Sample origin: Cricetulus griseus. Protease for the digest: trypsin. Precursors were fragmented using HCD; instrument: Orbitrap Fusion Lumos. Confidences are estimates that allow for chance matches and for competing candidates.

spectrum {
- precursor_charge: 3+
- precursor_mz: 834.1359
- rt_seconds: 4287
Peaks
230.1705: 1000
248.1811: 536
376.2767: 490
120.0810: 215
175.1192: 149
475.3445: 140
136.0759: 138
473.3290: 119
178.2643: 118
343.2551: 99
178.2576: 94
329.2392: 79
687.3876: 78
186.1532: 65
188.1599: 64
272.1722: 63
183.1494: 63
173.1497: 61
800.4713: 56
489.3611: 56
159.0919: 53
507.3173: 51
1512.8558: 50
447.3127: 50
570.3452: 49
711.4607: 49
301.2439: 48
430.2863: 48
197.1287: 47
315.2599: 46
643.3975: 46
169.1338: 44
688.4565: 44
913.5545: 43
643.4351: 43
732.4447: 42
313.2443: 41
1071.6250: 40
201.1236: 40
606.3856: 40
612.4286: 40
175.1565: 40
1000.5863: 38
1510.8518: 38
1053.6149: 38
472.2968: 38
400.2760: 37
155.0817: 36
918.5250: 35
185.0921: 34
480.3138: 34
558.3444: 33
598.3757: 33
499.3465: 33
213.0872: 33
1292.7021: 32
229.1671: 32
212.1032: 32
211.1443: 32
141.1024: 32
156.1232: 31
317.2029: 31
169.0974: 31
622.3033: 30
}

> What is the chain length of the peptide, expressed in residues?
It contains 19 residues.

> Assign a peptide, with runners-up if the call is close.
1. [TMT6plex]-SLQELLSAHSLSSWGAEVK[TMT6plex] (prob. 99%)

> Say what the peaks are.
[(376.2767, "y1"), (475.3445, "y2"), (732.4447, "y5"), (918.5250, "y6"), (1292.7021, "y10"), (317.2029, "b1"), (430.2863, "b2"), (558.3444, "b3"), (687.3876, "b4"), (800.4713, "b5"), (913.5545, "b6"), (1000.5863, "b7"), (1071.6250, "b8"), (1053.6149, "b8-H2O"), (159.0919, "immonium W"), (230.1705, "intact tag")]